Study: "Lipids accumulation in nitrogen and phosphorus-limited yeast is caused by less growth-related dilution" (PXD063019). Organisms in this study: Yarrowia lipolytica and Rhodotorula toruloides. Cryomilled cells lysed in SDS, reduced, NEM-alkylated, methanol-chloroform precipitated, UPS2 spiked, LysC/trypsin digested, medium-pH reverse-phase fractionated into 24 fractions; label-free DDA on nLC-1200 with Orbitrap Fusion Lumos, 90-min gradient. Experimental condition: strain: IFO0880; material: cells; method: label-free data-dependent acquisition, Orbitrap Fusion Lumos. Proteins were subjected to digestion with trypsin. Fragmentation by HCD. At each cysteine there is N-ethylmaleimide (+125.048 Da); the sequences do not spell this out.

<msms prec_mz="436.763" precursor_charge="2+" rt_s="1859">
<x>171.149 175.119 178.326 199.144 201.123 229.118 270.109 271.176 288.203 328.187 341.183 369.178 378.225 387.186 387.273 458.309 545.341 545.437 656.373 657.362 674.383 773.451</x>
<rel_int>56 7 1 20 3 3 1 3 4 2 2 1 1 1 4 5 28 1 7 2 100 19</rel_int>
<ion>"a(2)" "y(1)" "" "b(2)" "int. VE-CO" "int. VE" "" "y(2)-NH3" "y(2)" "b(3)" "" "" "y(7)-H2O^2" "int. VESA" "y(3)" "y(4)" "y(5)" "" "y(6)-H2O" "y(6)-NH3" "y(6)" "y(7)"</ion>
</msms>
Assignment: VVESAVIR (confident, 99%)
PTMs: none; Elemental formula: C38H69N11O12; Theoretical neutral mass: 871.5127 Da; Bond coverage: 7 of 7; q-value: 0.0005; Neutral mass: 871.511 Da; Peptide ends: one end was not made by the enzyme